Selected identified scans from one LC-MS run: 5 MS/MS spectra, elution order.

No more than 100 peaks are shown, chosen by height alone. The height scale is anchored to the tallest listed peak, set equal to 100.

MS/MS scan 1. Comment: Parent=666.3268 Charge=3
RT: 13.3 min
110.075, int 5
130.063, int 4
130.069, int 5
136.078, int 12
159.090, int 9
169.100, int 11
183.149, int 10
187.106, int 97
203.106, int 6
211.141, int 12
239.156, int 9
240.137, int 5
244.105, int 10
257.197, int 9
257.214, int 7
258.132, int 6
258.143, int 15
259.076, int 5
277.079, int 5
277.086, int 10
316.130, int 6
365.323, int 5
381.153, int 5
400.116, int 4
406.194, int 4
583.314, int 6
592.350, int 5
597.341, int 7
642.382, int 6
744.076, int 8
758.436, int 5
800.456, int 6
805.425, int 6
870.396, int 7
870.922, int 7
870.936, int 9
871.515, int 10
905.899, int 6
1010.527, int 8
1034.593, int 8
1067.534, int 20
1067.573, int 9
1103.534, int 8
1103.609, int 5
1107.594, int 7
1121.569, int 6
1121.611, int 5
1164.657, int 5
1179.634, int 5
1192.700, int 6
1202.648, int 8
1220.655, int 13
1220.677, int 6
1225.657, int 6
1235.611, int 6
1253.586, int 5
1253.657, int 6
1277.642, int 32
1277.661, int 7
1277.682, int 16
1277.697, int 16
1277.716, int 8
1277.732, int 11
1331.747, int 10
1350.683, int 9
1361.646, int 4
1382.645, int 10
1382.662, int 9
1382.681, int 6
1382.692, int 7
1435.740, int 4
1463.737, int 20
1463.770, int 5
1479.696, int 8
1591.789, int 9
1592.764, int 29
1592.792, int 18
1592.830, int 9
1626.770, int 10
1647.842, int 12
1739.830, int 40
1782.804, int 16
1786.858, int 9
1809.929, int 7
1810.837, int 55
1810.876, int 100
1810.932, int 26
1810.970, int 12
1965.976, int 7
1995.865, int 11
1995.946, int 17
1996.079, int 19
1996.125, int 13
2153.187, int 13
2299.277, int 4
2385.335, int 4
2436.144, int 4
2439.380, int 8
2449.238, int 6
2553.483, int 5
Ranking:
1) LPPAGRHAAYSVGWEM[+15.9949]APA	almost certain, 99%
Monoisotopic mass: 1995.9625 Da
Fragment ions:
imm. Y: 136.078
imm. W: 159.090
a(2): 183.149
y(2): 187.106
b(2): 211.141
y(3): 258.143
internal M[+15.9949]AP: 316.130
b(6): 592.350
b(8): 800.456
b(11): 1121.569
b(12)-H2O: 1202.648
b(12): 1220.655
b(13): 1277.682
b(14): 1463.770
b(15): 1592.792
b(16): 1739.830
y(17): 1786.858
b(17): 1810.876

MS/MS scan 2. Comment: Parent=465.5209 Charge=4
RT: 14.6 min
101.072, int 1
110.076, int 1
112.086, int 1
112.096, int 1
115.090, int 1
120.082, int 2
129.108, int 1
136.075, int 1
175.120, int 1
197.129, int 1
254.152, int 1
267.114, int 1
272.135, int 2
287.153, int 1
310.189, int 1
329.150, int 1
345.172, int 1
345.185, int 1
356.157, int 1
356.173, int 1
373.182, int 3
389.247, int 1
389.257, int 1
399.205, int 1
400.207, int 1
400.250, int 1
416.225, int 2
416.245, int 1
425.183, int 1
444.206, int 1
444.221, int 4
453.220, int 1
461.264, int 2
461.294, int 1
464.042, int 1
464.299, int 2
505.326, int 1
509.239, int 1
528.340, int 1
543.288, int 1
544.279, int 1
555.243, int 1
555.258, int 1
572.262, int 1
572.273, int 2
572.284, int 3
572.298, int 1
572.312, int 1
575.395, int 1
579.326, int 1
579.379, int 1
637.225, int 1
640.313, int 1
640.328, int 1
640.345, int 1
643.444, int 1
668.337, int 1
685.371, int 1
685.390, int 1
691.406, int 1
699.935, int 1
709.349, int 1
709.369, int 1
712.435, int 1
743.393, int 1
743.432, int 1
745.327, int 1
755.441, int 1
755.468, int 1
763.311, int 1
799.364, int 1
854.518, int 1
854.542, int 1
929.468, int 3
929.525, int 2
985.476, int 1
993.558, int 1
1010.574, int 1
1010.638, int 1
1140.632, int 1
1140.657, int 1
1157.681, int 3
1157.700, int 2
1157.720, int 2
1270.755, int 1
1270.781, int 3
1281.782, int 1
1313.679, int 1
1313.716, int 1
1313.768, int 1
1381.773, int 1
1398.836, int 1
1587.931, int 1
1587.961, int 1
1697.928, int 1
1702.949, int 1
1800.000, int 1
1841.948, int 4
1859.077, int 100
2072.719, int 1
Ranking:
1) RDTAQIFRVNLRTLR	highly likely, 90%
Monoisotopic mass: 1858.0649 Da
Fragment ions:
imm. Q: 101.072
imm. R-NH3: 112.086
imm. F: 120.082
y(1): 175.120
b(2): 272.135
a(3): 345.185
b(3)-NH3: 356.157
b(3): 373.182
y(3): 389.247
a(4): 416.225
b(4): 444.221
p-NH3++++: 461.264
y(8)-H2O++: 505.326
b(5)-NH3: 555.258
b(5): 572.284
b(6)-NH3: 668.337
b(6): 685.371
y(11)-NH3++: 699.935
y(6)-NH3: 755.441
y(7)-NH3: 854.518
y(8)-NH3: 1010.638
y(9)-NH3: 1157.681
y(10)-NH3: 1270.781
y(11)-NH3: 1398.836
y(13): 1587.961
y(14): 1702.949
p: 1859.077

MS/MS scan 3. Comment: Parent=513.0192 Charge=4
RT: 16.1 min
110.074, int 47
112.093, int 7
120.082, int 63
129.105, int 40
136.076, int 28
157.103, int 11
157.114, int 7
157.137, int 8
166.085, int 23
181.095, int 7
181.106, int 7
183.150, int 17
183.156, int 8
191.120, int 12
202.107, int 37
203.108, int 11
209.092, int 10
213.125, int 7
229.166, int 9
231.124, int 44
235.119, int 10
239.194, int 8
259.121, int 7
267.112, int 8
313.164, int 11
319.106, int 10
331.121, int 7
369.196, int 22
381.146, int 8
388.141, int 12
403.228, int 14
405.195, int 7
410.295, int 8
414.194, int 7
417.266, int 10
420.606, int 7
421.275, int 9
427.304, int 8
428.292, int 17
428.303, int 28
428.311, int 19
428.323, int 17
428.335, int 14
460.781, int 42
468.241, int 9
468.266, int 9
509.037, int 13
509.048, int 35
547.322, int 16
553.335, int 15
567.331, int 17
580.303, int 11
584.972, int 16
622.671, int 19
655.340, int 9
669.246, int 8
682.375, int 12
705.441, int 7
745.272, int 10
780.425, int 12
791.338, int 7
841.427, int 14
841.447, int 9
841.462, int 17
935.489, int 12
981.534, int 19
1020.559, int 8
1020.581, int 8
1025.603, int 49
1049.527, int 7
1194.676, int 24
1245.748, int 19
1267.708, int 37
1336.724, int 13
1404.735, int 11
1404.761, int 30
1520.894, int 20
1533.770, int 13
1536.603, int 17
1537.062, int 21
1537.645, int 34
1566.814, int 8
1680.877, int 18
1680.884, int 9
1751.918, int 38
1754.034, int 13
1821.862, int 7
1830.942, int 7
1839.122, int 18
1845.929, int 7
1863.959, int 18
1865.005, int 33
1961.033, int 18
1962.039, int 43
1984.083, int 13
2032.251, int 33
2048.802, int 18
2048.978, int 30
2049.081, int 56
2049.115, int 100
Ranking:
1) SPLAFEHVMTRGVRPPAPS	almost certain, 98%
Monoisotopic mass: 2048.0626 Da
Fragment ions:
imm. H: 110.074
imm. F: 120.082
y(5): 468.241
y(8): 780.425
y(18)++: 981.534
y(10)-NH3: 1020.559
y(12): 1267.708
y(13): 1404.761
y(14): 1533.770
y(15): 1680.877
y(16): 1751.918
y(17): 1865.005
y(18): 1962.039
p: 2049.081

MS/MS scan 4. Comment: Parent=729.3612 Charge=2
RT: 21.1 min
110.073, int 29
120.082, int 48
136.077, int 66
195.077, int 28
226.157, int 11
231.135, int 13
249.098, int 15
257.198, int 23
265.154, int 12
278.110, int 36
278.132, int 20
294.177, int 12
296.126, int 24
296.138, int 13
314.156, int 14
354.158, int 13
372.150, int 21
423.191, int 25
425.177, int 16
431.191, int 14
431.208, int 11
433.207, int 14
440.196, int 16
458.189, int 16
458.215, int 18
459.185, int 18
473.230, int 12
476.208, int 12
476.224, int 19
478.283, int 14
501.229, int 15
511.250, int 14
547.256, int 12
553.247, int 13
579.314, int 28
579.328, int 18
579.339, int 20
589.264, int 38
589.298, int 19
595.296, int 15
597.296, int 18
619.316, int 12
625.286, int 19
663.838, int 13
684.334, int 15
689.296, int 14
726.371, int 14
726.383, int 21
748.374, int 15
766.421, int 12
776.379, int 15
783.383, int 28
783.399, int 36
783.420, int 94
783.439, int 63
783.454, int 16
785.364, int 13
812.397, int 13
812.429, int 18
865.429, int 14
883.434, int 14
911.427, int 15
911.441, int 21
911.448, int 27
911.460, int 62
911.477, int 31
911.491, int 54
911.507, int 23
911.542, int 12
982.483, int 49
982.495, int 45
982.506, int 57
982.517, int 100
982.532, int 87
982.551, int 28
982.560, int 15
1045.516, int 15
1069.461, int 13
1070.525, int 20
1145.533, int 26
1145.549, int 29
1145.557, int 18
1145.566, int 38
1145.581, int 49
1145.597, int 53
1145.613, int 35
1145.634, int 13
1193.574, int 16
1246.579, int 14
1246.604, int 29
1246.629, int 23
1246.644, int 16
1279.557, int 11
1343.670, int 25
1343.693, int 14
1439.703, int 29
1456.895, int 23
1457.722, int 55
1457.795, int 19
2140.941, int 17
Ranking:
1) NPTYAQGFTGRFV	almost certain, 99%
Monoisotopic mass: 1456.7099 Da
Fragment ions:
imm. F: 120.082
imm. Y: 136.077
b(2)-NH3: 195.077
y(2): 265.154
b(3)-NH3: 296.126
internal PTYA: 433.207
b(4)-NH3: 459.185
b(4): 476.208
y(4): 478.283
b(5): 547.256
y(5): 579.328
b(11)++: 597.296
y(12)-NH3++: 663.838
y(6): 726.383
y(7): 783.420
y(8): 911.477
y(9): 982.506
y(10): 1145.581
b(11): 1193.574
y(11): 1246.629
y(12): 1343.670
p: 1457.722

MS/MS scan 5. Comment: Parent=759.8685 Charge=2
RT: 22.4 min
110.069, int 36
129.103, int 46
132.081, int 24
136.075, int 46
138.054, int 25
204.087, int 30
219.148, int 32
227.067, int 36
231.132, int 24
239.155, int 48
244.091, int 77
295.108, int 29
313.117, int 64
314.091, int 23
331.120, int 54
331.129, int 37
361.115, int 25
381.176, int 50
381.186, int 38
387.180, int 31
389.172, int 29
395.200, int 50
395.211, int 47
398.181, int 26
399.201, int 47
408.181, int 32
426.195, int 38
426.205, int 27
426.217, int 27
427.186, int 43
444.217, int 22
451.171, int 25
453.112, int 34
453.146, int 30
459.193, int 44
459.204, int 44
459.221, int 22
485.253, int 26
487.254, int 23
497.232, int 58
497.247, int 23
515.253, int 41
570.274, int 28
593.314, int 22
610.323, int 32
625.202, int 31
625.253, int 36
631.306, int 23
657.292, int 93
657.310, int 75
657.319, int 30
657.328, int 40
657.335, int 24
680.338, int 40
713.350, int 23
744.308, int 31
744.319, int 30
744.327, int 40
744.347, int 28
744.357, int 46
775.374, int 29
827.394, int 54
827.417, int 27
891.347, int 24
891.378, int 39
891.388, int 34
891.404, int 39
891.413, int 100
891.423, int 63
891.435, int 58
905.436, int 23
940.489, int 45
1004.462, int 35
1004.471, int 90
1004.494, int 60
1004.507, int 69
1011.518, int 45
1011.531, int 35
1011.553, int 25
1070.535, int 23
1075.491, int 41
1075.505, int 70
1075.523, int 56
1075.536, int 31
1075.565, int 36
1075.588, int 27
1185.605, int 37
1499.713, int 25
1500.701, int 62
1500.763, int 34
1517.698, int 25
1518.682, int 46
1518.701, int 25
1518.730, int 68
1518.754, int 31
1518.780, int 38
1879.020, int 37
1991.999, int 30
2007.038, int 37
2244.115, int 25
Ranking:
1) QDSIAIFSPTHGM[+15.9949]V	almost certain, 99%
Monoisotopic mass: 1517.7184 Da
Fragment ions:
imm. H: 110.069
b(2)-NH3: 227.067
b(2): 244.091
b(3)-H2O: 313.117
b(3): 331.129
b(4)-H2O: 426.195
b(4)-NH3: 427.186
b(4): 444.217
y(4): 459.204
a(5): 487.254
b(5)-H2O: 497.232
b(5): 515.253
b(6)-H2O: 610.323
y(6): 657.310
y(7)-CH4SO: 680.338
y(7): 744.327
y(8): 891.404
y(9)-CH4SO: 940.489
y(9): 1004.494
y(10)-CH4SO: 1011.531
y(10): 1075.523
p: 1518.730

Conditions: Sample: Homo sapiens. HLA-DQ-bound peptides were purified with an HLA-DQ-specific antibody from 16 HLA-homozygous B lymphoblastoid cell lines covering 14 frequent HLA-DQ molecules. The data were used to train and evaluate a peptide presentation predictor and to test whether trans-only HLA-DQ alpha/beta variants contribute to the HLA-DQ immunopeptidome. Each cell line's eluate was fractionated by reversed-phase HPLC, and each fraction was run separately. Experimental condition: run type: fraction series; strain: IHW09072; material: HLA-homozygous B lymphoblastoid cells; medium: RPMI with 15% fetal bovine serum and sodium pyruvate; extract: HLA-DQ-bound peptides (SPVL3 antibody affinity eluate); fraction: RP-HPLC fraction 22. The spectra come from peptides that were not subjected to protease digestion. The experiment used TripleTOF 5600 as its mass spectrometer.